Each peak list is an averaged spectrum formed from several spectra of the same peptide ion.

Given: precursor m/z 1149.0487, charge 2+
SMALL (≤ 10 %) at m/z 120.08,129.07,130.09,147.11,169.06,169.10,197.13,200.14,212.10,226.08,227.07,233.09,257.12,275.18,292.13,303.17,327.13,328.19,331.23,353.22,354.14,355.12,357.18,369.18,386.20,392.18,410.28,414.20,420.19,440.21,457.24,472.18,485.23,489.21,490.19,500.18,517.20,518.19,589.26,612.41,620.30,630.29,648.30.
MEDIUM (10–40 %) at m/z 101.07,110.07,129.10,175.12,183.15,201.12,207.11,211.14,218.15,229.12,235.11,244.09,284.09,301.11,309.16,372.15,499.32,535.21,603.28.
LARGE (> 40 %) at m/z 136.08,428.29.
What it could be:
1. YAGQDIVSNASC[+57.0215]TTNCLAPLAK, probability 99%
Share of listed intensity explained: 75%
Protein's organism: Escherichia coli
Fragment assignments: [(101.07, "Q immonium"), (129.07, "internal-AG"), (129.10, "y1-H2O"), (130.09, "y1-NH3"), (136.08, "Y immonium"), (147.11, "y1"), (169.10, "internal-AP"), (183.15, "internal-PL-CO"), (200.14, "y2-H2O"), (201.12, "y2-NH3"), (207.11, "a2"), (211.14, "internal-PL"), (218.15, "y2"), (229.12, "internal-DI"), (235.11, "b2"), (244.09, "internal-QD"), (257.12, "internal-AGQ"), (292.13, "b3"), (301.11, "internal-GQD"), (328.19, "internal-DIV"), (331.23, "y3"), (353.22, "internal-APLA"), (357.18, "internal-QDI"), (372.15, "internal-AGQD"), (410.28, "y4-H2O"), (414.20, "internal-GQDI"), (420.19, "b4"), (428.29, "y4"), (499.32, "y5"), (517.20, "b5-H2O"), (518.19, "b5-NH3"), (535.21, "b5"), (612.41, "y6"), (620.30, "a6"), (630.29, "b6-H2O"), (648.30, "b6")]

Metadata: The sample was taken from Escherichia coli. Ion dissociation was performed by HCD.